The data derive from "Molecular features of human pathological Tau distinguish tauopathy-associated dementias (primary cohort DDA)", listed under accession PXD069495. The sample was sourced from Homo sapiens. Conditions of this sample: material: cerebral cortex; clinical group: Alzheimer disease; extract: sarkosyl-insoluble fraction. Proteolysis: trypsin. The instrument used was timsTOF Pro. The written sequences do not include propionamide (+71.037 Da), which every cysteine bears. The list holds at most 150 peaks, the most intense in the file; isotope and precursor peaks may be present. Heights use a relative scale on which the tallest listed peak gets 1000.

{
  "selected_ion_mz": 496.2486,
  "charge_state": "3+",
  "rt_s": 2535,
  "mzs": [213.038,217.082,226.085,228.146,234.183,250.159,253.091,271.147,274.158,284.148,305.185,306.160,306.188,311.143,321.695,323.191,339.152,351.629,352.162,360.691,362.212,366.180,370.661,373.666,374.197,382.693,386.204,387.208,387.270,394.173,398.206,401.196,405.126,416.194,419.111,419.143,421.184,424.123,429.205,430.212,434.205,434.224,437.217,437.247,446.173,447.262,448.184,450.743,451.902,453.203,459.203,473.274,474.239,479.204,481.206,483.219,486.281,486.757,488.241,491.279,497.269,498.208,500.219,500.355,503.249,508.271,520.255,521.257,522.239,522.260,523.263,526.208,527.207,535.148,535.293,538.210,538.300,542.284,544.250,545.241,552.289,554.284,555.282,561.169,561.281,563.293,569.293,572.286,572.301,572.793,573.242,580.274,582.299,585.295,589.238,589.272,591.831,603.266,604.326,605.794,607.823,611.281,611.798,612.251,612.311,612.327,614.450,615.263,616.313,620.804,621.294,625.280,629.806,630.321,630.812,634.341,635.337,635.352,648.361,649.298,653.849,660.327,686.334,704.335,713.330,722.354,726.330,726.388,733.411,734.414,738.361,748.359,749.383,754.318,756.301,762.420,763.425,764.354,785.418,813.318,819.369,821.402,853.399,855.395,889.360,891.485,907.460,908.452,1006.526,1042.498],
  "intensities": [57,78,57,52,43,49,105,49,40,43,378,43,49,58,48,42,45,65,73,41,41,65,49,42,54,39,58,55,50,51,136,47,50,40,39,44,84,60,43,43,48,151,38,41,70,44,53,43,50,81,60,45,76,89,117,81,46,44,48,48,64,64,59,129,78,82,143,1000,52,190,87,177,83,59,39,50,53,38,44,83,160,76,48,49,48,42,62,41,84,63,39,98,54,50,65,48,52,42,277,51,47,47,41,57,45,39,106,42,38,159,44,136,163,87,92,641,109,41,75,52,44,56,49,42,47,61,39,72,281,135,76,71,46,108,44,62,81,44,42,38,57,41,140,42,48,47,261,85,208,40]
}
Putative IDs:
- DLN(+0.98)HVCVISETGK (confidence 0.95)
Formula: C62H103N17O23S
Monoisotopic mass: 1485.7133 Da
Mass error: +7.1 ppm
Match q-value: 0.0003
From protein: Hypoxanthine-guanine phosphoribosyltransferase (HPRT1, P00492)
Position in protein: 201-213
Observed mass: 1485.724 Da
Marked peaks: 305.185 y3 | 306.188 y3 isotope | 352.162 internal N(+0.98)HV | 366.180 internal LN(+0.98)H | 387.208 internal CVI | 434.224 y4 | 474.239 internal CVIS | 481.206 b4 | 503.249 y5-H2O | 521.257 y5 | 522.260 y5 isotope | 523.263 y5 2nd isotope | 526.208 internal N(+0.98)HVC | 527.207 internal N(+0.98)HVC isotope | 563.293 y10-H2O++ | 572.301 y10++ | 580.274 b5 | 620.804 y11-H2O++ | 621.294 y11-NH3++ | 629.806 y11++ | 634.341 y6 | 726.330 a6 | 733.411 y7 | 734.414 y7 isotope | 754.318 b6 | 853.399 b7 | 907.460 y8 | 1006.526 y9